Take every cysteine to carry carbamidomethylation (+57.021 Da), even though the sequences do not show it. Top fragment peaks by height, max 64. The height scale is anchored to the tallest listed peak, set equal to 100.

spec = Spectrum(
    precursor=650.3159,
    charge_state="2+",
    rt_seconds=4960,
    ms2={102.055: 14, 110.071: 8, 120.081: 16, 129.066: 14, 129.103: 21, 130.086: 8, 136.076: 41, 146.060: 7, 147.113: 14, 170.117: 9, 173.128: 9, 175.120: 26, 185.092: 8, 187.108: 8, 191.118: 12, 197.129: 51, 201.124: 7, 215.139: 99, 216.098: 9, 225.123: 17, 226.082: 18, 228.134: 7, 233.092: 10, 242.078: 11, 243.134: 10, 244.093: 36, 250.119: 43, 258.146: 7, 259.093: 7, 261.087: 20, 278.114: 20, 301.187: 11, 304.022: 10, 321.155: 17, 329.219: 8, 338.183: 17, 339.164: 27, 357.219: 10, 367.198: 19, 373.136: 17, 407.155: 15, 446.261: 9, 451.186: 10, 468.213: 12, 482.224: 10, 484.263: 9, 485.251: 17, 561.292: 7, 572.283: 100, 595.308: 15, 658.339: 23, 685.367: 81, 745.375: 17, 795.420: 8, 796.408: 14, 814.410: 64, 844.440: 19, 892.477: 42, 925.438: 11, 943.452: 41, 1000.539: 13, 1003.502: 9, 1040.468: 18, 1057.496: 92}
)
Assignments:
mz,ion
175.120,y1
338.183,y2
485.251,y3
572.283,y4
685.367,y5
814.410,y6
943.452,y7
1057.496,y8
243.134,b2
321.155,y2-NH3
925.438,y7-H2O
1040.468,y8-NH3
225.123,b2-H2O
339.164,b3-H2O
468.213,b4-H2O
102.055,a1
215.139,a2
173.128,IS-CO internal
201.124,IS internal
216.098,NE-CO internal
226.082,NE-H2O internal
228.134,IN internal
244.093,NE internal
259.093,EE internal
373.136,NEE internal
120.081,imm(F)
136.076,imm(Y)
Candidate sequences:
* EINEEISFYR [0.99]
PTMs: none; Theoretical neutral mass: 1298.6143 Da; Mass error: +2.3 ppm; Intensity explained: 60%; Bonds covered: 8 of 9; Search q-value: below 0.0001; Protein match: Response regulator receiver domain protein (HCBAA847_1799, A0AAI8MPE8); Organism: Helicobacter cinaedi; Measured neutral mass: 1298.617 Da; Order not fixed by the main ion series: E1-I2

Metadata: Sample: Helicobacter cinaedi CCUG 18818 = ATCC BAA-847. Sample details: strain: ATCC BAA-847. The protease here was trypsin. The spectra were recorded on Q Exactive HF.